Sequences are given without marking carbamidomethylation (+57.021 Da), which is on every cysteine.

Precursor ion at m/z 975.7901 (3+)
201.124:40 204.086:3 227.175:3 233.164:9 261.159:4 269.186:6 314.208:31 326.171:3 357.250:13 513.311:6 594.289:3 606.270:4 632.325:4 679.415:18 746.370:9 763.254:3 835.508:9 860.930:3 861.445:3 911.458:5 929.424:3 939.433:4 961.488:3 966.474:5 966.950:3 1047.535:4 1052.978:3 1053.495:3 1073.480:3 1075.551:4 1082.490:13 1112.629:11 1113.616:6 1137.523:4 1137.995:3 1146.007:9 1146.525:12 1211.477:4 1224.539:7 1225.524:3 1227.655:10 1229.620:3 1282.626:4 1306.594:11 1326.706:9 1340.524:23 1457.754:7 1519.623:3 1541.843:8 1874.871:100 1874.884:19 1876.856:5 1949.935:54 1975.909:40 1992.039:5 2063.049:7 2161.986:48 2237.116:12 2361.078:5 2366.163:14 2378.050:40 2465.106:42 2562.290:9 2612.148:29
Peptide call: SLLFSSEGETPCCMVDNYRPPQPLK
Confidence: 0.99
Mods: only the fixed ones; Theoretical neutral mass: 2924.3507 Da; Precursor mass error: -0.8 ppm; Intensity explained: 65%; Bond coverage: 16 of 24; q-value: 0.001; Protein: Carbonic anhydrase (cahz, Q92051); Residues: 227-251; Neutral mass: 2924.348 Da; Residues the ladder does not order: S1-L2, P11-C13, N17-Y18, P20-Q22, P23-K25
Fragment ions: 201.124 b2; 227.175 internal-LL; 233.164 internal-LF-CO; 261.159 internal-LF; 314.208 b3; 357.250 y3; 679.415 y6; 746.370 b7-H2O; 763.254 internal-PCCMVD; 835.508 y7; 929.424 y15-NH3²⁺; 1052.978 y17²⁺; 1112.629 y9; 1137.523 y19-NH3²⁺; 1146.007 y19²⁺; 1224.539 y21-NH3²⁺; 1227.655 y10; 1306.594 y22²⁺; 1326.706 y11; 1457.754 y12; 1874.871 y15; 1975.909 y16; 2161.986 y18; 2378.050 y20; 2465.106 y21; 2612.148 y22

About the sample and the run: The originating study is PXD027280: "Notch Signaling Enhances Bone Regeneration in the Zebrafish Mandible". The sample material stems from Danio rerio. Sample details: material: regenerating mandible tissue. Proteins were subjected to digestion with trypsin. Recorded on Q Exactive HF. The peak lists were processed by MaxQuant, which moves fragments of known charge to their 1+ m/z.